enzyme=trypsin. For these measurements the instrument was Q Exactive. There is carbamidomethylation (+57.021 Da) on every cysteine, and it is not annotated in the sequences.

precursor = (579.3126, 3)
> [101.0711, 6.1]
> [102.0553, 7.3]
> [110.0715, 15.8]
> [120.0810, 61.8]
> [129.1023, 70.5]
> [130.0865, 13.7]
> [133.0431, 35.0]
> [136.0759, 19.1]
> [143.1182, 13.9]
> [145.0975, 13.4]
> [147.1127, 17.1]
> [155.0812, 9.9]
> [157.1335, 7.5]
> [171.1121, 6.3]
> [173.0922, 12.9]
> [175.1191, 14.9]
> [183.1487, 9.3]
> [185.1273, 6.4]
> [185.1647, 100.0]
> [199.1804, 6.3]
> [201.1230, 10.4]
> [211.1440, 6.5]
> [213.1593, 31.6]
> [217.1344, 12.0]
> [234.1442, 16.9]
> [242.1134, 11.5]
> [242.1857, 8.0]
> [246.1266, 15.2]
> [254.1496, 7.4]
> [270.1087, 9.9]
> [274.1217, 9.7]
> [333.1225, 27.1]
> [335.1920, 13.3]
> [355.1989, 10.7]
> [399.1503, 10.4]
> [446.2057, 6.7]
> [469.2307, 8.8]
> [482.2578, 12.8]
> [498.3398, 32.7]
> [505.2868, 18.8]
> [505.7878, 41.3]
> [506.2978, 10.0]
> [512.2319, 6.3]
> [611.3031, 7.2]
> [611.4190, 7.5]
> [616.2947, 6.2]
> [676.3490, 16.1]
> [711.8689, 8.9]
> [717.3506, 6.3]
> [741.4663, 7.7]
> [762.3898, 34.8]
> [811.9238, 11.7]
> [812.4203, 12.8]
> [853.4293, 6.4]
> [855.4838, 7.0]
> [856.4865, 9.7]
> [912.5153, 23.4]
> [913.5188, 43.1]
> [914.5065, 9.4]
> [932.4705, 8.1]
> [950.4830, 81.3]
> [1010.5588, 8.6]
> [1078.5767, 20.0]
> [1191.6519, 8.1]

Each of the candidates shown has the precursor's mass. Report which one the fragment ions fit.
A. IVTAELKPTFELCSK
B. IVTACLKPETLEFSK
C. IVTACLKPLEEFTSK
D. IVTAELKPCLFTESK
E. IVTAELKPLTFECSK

Final answer: C, IVTACLKPLEEFTSK. Matched b and y ions: 7 for A, 11 for B, 14 for C, 8 for D and 7 for E.

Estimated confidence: 0.99
Matched peaks: [(102.0553, "imm E"), (120.0810, "imm F"), (129.1023, "y1-H2O"), (130.0865, "y1-NH3"), (133.0431, "imm C(cam)"), (145.0975, "int. TA-CO"), (147.1127, "y1"), (155.0812, "int. TA-H2O"), (173.0922, "int. TA"), (183.1487, "int. PL-CO"), (185.1647, "a2"), (201.1230, "int. VT"), (211.1440, "int. PL"), (213.1593, "b2"), (234.1442, "y2"), (242.1857, "int. LK"), (246.1266, "int. CL-CO"), (274.1217, "int. CL"), (333.1225, "int. TAC"), (335.1920, "y3"), (446.2057, "int. TACL"), (469.2307, "int. PLEE"), (482.2578, "y4"), (611.3031, "y5"), (616.2947, "int. PLEEF"), (676.3490, "y11 2+"), (711.8689, "y12 2+"), (762.3898, "y13 2+"), (811.9238, "y14 2+"), (812.4203, "y14 2+ iso1"), (853.4293, "y7"), (932.4705, "y8-H2O"), (950.4830, "y8"), (1078.5767, "y9"), (1191.6519, "y10")]